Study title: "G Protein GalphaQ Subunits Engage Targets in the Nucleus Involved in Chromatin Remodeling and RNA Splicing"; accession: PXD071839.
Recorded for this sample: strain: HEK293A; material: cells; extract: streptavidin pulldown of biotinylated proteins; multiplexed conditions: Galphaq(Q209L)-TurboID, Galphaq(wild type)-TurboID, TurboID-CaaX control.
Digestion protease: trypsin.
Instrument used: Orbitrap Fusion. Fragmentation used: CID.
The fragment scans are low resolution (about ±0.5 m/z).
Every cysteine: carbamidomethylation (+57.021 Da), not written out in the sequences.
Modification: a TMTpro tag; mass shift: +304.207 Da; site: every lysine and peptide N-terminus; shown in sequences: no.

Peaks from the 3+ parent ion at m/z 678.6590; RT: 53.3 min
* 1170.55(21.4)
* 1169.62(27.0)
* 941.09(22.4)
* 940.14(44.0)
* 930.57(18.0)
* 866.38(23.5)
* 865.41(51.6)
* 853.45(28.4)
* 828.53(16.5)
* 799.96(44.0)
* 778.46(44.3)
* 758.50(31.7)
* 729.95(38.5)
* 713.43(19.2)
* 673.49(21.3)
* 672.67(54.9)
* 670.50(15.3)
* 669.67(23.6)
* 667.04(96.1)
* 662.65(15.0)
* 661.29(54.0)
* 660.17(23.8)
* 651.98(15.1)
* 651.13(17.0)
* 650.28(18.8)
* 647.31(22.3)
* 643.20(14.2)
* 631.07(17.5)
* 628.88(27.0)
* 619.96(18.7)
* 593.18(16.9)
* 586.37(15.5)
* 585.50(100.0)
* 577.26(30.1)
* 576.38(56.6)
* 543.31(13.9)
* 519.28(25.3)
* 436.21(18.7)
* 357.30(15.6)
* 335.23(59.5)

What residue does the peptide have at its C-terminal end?
R, arginine.

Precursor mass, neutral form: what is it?
2032.955 Da, i.e. (m/z − 1.00728) × 3.

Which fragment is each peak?
357.30 -> y7++ | 436.21 -> y4 | 519.28 -> y5 | 576.38 -> y6 | 585.50 -> y12++ | 619.96 -> y13-H2O++ | 628.88 -> y13++ | 650.28 -> b5 | 661.29 -> b12++ | 672.67 -> precursor-H2O+++ | 713.43 -> y7 | 729.95 -> b13++ | 758.50 -> b14++ | 778.46 -> b6 | 799.96 -> b15++ | 865.41 -> b7 | 866.38 -> b7 iso1 | 930.57 -> b18++ | 1169.62 -> y12 | 1170.55 -> y12 iso1

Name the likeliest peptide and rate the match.
GSGSGQSPSSGQHGT(-h2o)GFGR
ID confidence: highly likely

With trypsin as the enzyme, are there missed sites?
There are none.

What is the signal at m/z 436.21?
The peak at m/z 436.21 is y4: the last 4 residues (GFGR), charge 1+.